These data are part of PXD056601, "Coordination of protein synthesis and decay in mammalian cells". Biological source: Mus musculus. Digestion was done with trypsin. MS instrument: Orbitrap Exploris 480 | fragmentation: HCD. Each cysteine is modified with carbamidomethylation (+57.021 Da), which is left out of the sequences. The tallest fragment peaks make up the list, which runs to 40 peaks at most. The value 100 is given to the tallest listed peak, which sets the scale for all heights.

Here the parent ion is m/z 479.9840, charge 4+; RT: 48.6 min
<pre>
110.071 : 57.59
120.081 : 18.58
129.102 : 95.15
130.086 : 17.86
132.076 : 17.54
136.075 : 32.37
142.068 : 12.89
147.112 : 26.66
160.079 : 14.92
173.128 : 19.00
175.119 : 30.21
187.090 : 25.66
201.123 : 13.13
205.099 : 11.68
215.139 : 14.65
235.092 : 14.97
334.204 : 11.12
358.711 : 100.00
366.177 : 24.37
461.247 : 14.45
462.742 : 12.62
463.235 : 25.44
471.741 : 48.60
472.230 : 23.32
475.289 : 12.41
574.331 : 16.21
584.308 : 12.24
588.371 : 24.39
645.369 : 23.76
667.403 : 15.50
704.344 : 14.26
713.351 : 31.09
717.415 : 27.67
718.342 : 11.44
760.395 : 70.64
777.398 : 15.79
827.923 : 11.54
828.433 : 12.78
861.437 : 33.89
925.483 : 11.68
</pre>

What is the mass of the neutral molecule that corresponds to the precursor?
1915.907 Da, the result of (m/z minus 1.00728) times 4.

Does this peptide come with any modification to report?
No reportable modification.

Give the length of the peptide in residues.
It has 15 residues.

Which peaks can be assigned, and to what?
147.112 -> y1 +K, 667.403 -> y5, 334.204 -> y5++, 925.483 -> y7 +EE, 584.308 -> y9++ +LE, 713.351 -> y11++ +EE, 777.398 -> y12++ +K, 827.923 -> y13++ +T, 129.102 -> y1-H2O, 130.086 -> y1-NH3, 704.344 -> y11-H2O++, 235.092 -> a2, 110.071 -> imm(H)

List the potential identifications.
#1 MMTKEELEEEHRVQK (confidence 0.99)
Apparently also in the isolation window: VTDALNATR (2+, m/z 480.76): 175.119 -> y1, 201.123 -> b2, 461.247 -> y4, 574.331 -> y5, 645.369 -> y6, 760.395 -> y7, 861.437 -> y8